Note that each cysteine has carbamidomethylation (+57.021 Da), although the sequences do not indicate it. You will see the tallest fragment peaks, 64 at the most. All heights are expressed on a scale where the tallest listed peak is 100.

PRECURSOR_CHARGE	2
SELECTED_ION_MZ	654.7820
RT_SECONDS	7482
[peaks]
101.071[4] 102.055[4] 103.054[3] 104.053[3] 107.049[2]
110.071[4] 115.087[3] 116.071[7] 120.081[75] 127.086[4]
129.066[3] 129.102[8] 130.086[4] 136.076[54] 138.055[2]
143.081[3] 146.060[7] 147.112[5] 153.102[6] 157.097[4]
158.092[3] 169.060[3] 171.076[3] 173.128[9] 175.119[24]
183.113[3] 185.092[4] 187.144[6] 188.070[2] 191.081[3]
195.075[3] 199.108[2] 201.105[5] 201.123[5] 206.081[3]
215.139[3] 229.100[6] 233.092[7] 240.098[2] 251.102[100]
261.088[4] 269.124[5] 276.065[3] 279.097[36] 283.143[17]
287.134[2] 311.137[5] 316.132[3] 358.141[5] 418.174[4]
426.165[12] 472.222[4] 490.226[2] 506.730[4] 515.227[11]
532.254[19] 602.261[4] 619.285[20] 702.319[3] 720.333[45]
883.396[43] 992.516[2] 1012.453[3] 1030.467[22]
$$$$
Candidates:
* DYFYTSPMER (prob. 99%)
Mods: none
Formula: C59H81N13O19S
Share of listed intensity explained: 80%
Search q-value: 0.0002
Peak labels: {"imm. E": 102.06, "imm. M": 104.05, "imm. F": 120.08, "imm. Y": 136.08, "int. SP-CO": 157.10, "y1-NH3": 158.09, "y1": 175.12, "int. SP": 185.09, "int. PM-CO": 201.11, "int. PM": 229.10, "a2": 251.10, "b2-H2O": 261.09, "b2": 279.10, "int. YF-CO": 283.14, "y2-NH3": 287.13, "int. YF": 311.14, "int. SPM": 316.13, "int. PME": 358.14, "y3-NH3": 418.17, "b3": 426.17, "y8-H2O++": 506.73, "y4-NH3": 515.23, "y4": 532.25, "y5-NH3": 602.26, "y5": 619.29, "y6-H2O": 702.32, "y6": 720.33, "y7": 883.40, "y8-H2O": 1012.45, "y8": 1030.47}

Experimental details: The sample was sourced from Brugia malayi. Protease for the digest: trypsin. Note that the instrument was Q Exactive.